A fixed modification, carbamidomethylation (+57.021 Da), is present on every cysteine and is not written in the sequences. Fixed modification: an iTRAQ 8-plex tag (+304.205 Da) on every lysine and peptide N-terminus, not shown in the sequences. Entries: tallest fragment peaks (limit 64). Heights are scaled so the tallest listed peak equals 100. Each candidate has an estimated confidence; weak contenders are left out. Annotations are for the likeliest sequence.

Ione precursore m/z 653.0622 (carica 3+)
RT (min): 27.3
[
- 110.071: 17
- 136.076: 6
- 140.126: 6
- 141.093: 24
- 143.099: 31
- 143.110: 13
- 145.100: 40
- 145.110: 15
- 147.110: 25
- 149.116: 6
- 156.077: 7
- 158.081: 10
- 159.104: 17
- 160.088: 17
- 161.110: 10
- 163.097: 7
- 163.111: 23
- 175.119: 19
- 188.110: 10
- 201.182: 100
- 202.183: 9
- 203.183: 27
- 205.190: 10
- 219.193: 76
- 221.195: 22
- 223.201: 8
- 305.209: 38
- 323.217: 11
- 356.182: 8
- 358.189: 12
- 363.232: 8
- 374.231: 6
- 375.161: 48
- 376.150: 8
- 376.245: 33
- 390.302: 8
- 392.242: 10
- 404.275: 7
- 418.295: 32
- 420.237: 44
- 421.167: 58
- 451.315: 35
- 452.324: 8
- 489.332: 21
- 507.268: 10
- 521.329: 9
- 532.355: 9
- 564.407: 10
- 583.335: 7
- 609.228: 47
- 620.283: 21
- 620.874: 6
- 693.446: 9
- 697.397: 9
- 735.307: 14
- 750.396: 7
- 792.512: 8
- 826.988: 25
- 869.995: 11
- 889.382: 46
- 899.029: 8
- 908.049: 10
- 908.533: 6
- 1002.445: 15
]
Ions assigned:
- y1 +K, 451.315
- y2 +L, 564.407
- y3 +E, 693.446
- y4 +V, 792.512
- b1 +D, 420.237
- b2 +S, 507.268
- b5^2+ +PEK, 583.335
- b7^2+ +VE, 697.397
- a1, 392.242
- tag ion, 305.209
Leading candidate: DSPEKVELK - 90%
Modified residues: only the fixed ones | Elemental formula: C66[13C]21H149N20[15N]3O26 | Calculated monoisotopic mass: 1956.1660 Da | Precursor error: -0.6 ppm | Matched intensity: 15% | Bonds covered: 6 of 8 | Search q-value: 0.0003 | Protein: glutamine--fructose-6-phosphate transaminase (isomerizing) (C7M84_025573, A0A423TXW9) | Residues: 185-193 | Species: Penaeus vannamei | Residues whose order the peaks leave open: P3-K5

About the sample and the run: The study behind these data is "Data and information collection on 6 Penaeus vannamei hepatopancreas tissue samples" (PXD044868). The sample was taken from Penaeus vannamei. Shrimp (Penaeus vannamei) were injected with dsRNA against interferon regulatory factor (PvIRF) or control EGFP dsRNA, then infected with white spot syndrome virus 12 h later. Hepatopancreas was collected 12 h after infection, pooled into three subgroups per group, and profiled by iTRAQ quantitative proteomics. The sample: material: hepatopancreas; treatment: white spot syndrome virus infection; time: 12 h post infection. The proteins were cleaved with trypsin. Recorded on Q Exactive HF.